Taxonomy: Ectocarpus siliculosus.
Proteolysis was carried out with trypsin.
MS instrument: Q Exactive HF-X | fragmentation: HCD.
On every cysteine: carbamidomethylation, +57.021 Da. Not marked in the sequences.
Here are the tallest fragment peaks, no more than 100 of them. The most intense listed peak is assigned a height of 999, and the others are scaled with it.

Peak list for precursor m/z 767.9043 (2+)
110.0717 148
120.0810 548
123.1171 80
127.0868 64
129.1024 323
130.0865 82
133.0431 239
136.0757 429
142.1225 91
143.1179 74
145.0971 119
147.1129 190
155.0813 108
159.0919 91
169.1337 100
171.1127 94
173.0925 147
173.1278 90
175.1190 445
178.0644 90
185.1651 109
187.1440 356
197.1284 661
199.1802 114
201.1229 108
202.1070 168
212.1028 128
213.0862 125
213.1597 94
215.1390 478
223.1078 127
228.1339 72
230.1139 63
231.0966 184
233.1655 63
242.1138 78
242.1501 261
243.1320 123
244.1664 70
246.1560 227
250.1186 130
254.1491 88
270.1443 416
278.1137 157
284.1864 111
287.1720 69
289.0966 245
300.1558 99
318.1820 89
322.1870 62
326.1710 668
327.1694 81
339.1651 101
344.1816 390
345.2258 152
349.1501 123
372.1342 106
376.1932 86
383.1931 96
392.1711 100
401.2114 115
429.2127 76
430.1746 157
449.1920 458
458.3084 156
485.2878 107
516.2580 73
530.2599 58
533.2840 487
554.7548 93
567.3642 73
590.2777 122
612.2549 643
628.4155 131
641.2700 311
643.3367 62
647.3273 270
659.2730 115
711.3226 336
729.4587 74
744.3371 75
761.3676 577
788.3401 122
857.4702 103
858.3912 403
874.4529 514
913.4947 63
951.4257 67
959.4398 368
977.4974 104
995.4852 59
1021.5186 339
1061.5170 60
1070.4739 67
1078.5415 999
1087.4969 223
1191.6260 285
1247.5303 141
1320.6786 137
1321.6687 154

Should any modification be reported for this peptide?
No modifications to list.

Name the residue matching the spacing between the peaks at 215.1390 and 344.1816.
Between the peaks lies a gap of 129.0426, matching glutamate (E), for which the residue mass is 129.0426.

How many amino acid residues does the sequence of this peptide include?
Length: 13 residues.

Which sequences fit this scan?
LTELGFLNNPNFR
ID confidence: very strong, 99%

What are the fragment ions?
120.0810: imm. F | 175.1190: y1 | 187.1440: a2 | 197.1284: b2-H2O | 215.1390: b2 | 300.1558: internal-ELG | 318.1820: internal-LGF | 322.1870: y2 | 326.1710: b3-H2O | 344.1816: b3 | 429.2127: y7-NH3++ | 516.2580: y4-NH3 | 533.2840: y4 | 647.3273: y5 | 744.3371: y6-NH3 | 761.3676: y6 | 874.4529: y7 | 1021.5186: y8 | 1061.5170: y9-NH3 | 1078.5415: y9 | 1191.6260: y10 | 1320.6786: y11

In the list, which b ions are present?
b2 and b3.

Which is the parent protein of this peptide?
FCP1 homology domain-containing protein (Esi_0146_0063, D7FKN5), residues 173 to 185.

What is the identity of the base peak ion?
m/z 1078.5415 is y9: the last 9 residues (GFLNNPNFR), charge 1+.